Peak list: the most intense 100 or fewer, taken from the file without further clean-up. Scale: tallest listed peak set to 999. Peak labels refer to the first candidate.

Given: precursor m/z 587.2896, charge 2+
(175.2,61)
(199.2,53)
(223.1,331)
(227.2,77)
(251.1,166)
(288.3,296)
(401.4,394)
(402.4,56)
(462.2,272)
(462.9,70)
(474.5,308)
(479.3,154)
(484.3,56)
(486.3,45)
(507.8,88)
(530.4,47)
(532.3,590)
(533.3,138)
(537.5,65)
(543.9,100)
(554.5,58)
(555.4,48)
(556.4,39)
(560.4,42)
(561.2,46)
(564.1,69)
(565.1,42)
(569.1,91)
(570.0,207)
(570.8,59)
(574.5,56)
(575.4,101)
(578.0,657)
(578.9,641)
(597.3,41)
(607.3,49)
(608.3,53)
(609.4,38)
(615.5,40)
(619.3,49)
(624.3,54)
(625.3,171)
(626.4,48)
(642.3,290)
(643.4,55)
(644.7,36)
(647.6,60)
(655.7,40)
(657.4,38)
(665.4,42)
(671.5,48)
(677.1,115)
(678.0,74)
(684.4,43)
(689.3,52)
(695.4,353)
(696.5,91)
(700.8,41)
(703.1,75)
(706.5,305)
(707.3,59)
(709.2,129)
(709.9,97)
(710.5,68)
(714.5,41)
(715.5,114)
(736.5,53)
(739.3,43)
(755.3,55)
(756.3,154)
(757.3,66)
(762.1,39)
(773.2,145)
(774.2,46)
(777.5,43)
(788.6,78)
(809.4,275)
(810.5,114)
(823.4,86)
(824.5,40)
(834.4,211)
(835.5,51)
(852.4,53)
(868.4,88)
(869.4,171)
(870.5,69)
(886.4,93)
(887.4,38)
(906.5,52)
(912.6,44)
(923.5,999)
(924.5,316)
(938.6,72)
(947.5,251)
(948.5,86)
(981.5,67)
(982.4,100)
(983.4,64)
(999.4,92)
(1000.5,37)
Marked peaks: y1 +R = 175.2; y2 +I = 288.3; y3 +I = 401.4; y4 +M = 532.3; y5 +Y = 695.4; y6 +N = 809.4; y7 +N = 923.5; y8++ +Y = 543.9; b2 +SY = 251.1; b4 +NN = 479.3; b5 +Y = 642.3; b6 +M = 773.2; b7 +I = 886.4; b8 +I = 999.4; y7-NH3 = 906.5; b5-H2O = 624.3; b5-NH3 = 625.3; b6-H2O = 755.3; b6-NH3 = 756.3; b7-H2O = 868.4; b7-NH3 = 869.4; b8-H2O = 981.5; b8-NH3 = 982.4; a2 = 223.1; y7++ or b4-NH3 = 462.2; parent-H2O++ = 578.0; y3 isotope = 402.4; y4 isotope = 533.3; b5-NH3 isotope = 626.4; b5 isotope = 643.4; y5 isotope = 696.5; b6-NH3 isotope = 757.3; b6 isotope = 774.2; y6 isotope = 810.5; b7-NH3 isotope = 870.5; b7 isotope = 887.4; y7 isotope = 924.5; b8-NH3 isotope = 983.4; b8 isotope = 1000.5
Best hit: SYNNYMIIR
ID confidence: 99%
Modified residues: none
Elemental formula: C52H80N14O15S
Error: -0.2 ppm
Intensity explained: 58%
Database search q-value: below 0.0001

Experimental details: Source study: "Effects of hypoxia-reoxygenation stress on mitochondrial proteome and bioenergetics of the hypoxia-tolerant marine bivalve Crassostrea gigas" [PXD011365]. Taxonomy: Magallana gigas. Recorded for this sample: material: gill mitochondria; extract: phosphoprotein-enriched mitochondrial proteins. Protease used: trypsin. Fragments were measured at unit resolution, so match them within 0.5 m/z.